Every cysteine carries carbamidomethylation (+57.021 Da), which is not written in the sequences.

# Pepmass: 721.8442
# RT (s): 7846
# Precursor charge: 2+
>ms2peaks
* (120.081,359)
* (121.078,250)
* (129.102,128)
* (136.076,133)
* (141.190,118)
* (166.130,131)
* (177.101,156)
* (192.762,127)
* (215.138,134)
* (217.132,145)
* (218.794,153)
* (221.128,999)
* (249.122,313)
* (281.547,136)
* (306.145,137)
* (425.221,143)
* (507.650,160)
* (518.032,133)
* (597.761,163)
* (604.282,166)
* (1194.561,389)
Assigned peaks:
604.282 y5
1194.561 y11
249.122 b2
306.145 b3
129.102 y1-18
221.128 a2
120.081 imm(F)
Candidate: TFGFDTAVEEAQK
Confidence: 0.90
Mods: none
Calculated monoisotopic mass: 1441.6725 Da
Mass error: +0.9 ppm
Explained intensity: 54%
Order taken from the database: T1-F2, F4-V8, E9-K13

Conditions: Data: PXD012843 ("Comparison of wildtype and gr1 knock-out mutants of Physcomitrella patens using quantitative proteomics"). The sample was obtained from Physcomitrium patens. Conditions of this sample: material: protonema; treatment: high light; time: 1 h; mixed genotypes: wild type background (plastid roGFP2 sensor line) and gr1 knockout. The peptides result from digestion with trypsin. Fragmentation by HCD; spectra measured on Q Exactive.